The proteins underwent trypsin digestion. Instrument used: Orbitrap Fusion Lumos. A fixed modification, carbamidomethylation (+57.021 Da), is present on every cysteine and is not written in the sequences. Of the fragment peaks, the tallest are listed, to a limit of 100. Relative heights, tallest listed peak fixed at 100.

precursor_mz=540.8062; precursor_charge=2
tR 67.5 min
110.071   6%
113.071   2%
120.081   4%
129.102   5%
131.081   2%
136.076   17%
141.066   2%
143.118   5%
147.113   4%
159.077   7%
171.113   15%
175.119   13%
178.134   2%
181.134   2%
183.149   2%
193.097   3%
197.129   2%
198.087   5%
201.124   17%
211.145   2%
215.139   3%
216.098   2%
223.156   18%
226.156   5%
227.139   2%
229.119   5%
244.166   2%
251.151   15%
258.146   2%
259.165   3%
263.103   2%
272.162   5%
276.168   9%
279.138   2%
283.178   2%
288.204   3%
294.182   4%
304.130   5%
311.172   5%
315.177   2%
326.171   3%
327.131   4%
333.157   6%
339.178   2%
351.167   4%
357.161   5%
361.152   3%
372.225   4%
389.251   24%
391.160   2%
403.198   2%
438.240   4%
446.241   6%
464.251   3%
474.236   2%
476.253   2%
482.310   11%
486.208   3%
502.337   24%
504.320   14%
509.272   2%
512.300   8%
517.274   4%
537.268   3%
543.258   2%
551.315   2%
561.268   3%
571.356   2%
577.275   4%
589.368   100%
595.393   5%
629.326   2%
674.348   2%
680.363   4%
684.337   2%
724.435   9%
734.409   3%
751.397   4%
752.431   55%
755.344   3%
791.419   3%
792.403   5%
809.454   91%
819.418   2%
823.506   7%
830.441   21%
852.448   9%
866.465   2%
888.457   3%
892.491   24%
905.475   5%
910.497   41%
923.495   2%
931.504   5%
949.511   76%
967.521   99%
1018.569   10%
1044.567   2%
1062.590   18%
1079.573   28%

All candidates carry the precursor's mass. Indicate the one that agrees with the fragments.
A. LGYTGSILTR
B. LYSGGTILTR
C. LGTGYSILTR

Answer: C, LGTGYSILTR. The counts of b and y ions that match are 8 for A, 5 for B and 11 for C.

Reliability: 0.99
Assigned peaks: GT-CO internal = 131.08 | imm Y = 136.08 | GT-H2O internal = 141.07 | a2 = 143.12 | GT internal = 159.08 | b2 = 171.11 | y1 = 175.12 | LT-H2O internal = 197.13 | GTG-H2O internal = 198.09 | SI internal = 201.12 | LT internal = 215.14 | GTG internal = 216.10 | a3 = 244.17 | b3 = 272.16 | y2 = 276.17 | b4-H2O = 311.17 | y3-NH3 = 372.23 | y3 = 389.25 | b5-H2O = 474.24 | y4 = 502.34 | b6-H2O = 561.27 | y5-H2O = 571.36 | y5 = 589.37 | b7-H2O = 674.35 | y6 = 752.43 | y7 = 809.45 | y8-H2O = 892.49 | y8 = 910.50 | y9-H2O = 949.51 | y9 = 967.52